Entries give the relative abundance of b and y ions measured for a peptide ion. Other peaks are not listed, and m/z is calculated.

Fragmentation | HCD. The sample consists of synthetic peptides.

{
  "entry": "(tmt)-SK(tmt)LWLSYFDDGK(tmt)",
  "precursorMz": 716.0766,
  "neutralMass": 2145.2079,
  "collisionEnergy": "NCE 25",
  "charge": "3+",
  "moz": [337.734,376.276,394.276,405.713,433.297,487.245,487.315,543.857,548.324,587.373,663.351,668.905,742.439,787.544,799.953,810.419,857.466,915.514,973.483,1060.515,1086.708,1173.599,1359.678],
  "rel": [4.0,16.0,17.0,3.0,68.0,3.0,46.0,75.0,46.0,57.0,54.0,75.0,60.0,4.0,73.0,53.0,100.0,4.0,23.0,43.0,7.0,11.0,5.0],
  "assignment": ["b2 2+","y1","b3 2+","y5 2+","y2","y6 2+","b4 2+","b5 2+","y3","b6 2+","y4","b7 2+","b8 2+","b3","b9 2+","y5","b10 2+","y11 2+","y6","y7","b5","y8","y9"]
}

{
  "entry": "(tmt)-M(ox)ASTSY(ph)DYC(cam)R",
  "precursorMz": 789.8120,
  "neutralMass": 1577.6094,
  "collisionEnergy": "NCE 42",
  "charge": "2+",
  "moz": [175.119,335.150,377.206,448.243,498.213,613.240,856.270,943.302,1044.349,1131.381,1202.418],
  "rel": [63.0,20.0,5.0,3.0,100.0,6.0,6.0,11.0,10.0,7.0,14.0],
  "assignment": ["y1","y2","b1","b2","y3","y4","y5","y6","y7","y8","y9"]
}

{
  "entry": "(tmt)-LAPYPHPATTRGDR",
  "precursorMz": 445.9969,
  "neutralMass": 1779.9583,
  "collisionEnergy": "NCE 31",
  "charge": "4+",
  "moz": [175.119,291.823,337.509,343.254,347.167,353.186,369.860,388.704,414.291,437.230,454.763,505.760,511.344,554.286,635.818,674.407,684.344,873.454],
  "rel": [12.0,2.0,3.0,6.0,1.0,1.0,6.0,3.0,55.0,100.0,3.0,14.0,5.0,27.0,2.0,47.0,2.0,5.0],
  "assignment": ["y1","y8 3+","y9 3+","b1","y3","y6 2+","y10 3+","y7 2+","b2","y8 2+","b6 2+","y9 2+","b3","y10 2+","y11 2+","b4","y12 2+","y8"]
}

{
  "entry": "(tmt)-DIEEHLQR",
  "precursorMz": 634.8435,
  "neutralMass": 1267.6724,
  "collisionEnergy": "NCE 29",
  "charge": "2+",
  "moz": [175.119,303.178,345.197,416.262,427.216,458.281,483.758,547.788,553.320,587.324,682.363,716.366,811.406,853.425,924.490,966.509,1094.568],
  "rel": [78.0,6.0,58.0,9.0,42.0,22.0,21.0,48.0,94.0,48.0,39.0,100.0,12.0,38.0,60.0,39.0,60.0],
  "assignment": ["y1","y2","b1","y3","b5 2+","b2","b6 2+","b7 2+","y4","b3","y5","b4","y6","b5","y7","b6","b7"]
}